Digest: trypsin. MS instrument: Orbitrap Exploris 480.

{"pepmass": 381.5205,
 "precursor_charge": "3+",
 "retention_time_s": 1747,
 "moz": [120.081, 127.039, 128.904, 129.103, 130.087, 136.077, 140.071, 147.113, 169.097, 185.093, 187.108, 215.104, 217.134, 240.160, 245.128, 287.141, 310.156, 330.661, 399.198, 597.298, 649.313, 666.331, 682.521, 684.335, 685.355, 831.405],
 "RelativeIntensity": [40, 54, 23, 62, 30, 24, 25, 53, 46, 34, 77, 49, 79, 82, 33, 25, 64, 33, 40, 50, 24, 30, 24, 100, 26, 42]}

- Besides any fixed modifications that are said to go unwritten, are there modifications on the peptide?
  No.

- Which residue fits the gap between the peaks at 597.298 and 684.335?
  The gap comes to 87.037. The residue that fits is serine (S), residue mass 87.032.

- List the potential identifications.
  VDPFSPTHDK
Estimated probability: 99%

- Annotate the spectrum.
  120.081 is Imm-F | 129.103 is y_1-H2O+ | 130.087 is y_1-NH3+ | 147.113 is y_1+ | 185.093 is int. SP | 187.108 is a_2+ | 215.104 is b_2+ | 217.134 is int. PF-CO | 245.128 is int. PF | 310.156 is y_8+++ | 399.198 is y_3+ | 597.298 is y_5+ | 666.331 is y_6-H2O+ | 684.335 is y_6+ | 831.405 is y_7+